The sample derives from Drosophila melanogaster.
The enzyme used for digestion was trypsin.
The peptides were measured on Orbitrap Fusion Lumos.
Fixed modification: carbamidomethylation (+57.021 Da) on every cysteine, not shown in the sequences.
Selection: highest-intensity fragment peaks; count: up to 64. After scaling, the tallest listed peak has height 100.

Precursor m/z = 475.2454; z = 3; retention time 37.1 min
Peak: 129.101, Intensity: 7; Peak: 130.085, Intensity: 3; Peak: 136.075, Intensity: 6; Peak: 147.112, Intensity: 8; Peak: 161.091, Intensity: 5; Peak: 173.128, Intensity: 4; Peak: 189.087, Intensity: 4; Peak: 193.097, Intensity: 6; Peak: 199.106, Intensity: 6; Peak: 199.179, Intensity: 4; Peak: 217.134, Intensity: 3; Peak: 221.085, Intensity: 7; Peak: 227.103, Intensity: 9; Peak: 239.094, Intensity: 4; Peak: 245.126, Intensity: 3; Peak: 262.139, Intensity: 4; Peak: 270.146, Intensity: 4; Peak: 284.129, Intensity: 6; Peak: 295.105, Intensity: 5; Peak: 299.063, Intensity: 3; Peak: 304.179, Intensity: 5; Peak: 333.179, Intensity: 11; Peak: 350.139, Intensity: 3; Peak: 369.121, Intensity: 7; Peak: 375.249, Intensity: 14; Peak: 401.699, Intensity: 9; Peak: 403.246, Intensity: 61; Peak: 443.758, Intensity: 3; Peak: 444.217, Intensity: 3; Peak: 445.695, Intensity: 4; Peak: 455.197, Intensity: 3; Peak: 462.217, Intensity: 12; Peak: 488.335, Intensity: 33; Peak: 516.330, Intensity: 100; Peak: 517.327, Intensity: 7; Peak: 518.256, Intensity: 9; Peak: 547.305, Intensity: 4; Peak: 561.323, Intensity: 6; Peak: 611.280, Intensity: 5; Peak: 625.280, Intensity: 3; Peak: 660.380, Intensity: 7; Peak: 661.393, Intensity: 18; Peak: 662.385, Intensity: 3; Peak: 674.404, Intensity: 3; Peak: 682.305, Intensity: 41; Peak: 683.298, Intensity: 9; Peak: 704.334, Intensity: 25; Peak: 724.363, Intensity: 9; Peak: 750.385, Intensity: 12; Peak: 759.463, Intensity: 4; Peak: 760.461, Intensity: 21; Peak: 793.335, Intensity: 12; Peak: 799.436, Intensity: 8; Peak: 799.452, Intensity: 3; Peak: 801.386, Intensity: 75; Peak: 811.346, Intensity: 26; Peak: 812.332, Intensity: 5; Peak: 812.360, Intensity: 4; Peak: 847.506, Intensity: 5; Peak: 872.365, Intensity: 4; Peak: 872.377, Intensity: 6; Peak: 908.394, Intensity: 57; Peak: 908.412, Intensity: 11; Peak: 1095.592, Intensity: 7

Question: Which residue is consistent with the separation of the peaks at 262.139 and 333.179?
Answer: The gap equals 71.040 and corresponds to alanine (A), which has a residue mass of 71.037.

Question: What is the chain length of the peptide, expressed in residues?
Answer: 12 residues.

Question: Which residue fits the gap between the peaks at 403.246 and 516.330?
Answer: The gap equals 113.084 and corresponds to leucine or isoleucine (L/I), which has a residue mass of 113.084.

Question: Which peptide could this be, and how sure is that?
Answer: RFVLPEGYEADK [99%]

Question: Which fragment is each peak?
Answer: y(1) 147.112, y(2) 262.139, y(3) 333.179, y(4) 462.217, y(5) 625.280, y(6) 682.305, y(7) 811.346, y(8) 908.394, b(2) 304.179, b(3) 403.246, b(4) 516.330, b(7) 799.452, y(1)-H2O 129.101, y(1)-NH3 130.085, y(4)-H2O 444.217, y(7)-H2O 793.335, y(8)-H2O 2+ 445.695, a(3) 375.249, a(4) 488.335, PE-CO internal 199.106, PE internal 227.103, Imm-Y 136.075

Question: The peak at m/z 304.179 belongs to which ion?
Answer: That's b(2) at m/z 304.179, in other words the first 2 residues (RF), charge 1+.

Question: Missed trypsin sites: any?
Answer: Yes, 1; the enzyme did not cut after R1.

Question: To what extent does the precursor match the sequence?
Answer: The theoretical m/z is 475.2454, which gives an error of 0.0 ppm.

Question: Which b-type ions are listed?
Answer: b2, b3, b4 and b7.